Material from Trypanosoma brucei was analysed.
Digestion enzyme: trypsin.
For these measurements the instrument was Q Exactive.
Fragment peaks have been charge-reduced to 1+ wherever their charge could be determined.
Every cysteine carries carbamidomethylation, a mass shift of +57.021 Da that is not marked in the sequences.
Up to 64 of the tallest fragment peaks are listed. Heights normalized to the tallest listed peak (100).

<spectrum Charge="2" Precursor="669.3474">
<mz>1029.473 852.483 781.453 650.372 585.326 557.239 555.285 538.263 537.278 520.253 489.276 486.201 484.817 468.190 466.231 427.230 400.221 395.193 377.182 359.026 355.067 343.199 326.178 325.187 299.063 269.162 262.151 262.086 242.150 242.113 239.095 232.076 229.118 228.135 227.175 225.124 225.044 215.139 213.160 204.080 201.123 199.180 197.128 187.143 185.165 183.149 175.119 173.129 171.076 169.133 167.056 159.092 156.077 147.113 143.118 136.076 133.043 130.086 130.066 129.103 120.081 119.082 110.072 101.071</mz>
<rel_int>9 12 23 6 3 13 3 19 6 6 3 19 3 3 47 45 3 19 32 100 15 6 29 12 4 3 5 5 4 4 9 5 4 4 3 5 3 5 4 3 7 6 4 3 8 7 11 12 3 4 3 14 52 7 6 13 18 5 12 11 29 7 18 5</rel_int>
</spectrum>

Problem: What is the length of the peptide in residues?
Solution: 12 residues in total.

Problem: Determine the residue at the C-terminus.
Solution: Histidine [H].

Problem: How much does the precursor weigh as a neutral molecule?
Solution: That works out to 1336.680 Da: (m/z − 1.00728) × 2.

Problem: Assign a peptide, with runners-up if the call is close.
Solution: (pyro)-QLTCAILQTGLH, probability 99%

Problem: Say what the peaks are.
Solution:
  101.071 imm. Q
  110.072 imm. H
  133.043 imm. C(cam)
  156.077 y1
  197.128 a2
  225.124 b2
  269.162 y2
  325.187 int(LQT-H2O)
  326.178 y3
  343.199 int(LQT)
  400.221 int(LQTG)
  427.230 y4
  468.190 b4-H2O
  486.201 b4
  537.278 y5-H2O
  538.263 y5-NH3
  555.285 y5
  557.239 b5
  650.372 y6-H2O
  781.453 y7
  852.483 y8

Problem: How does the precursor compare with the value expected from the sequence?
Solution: m/z calculated: 669.3477. Resulting error: -0.5 ppm.

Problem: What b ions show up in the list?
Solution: b2, b4 and b5.

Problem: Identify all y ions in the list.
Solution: y1, y2, y3, y4, y5, y7 and y8.

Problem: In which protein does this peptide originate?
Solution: C3H1-type domain-containing protein (Tb03.27F10.750, Q57WV7), residues 235 to 246.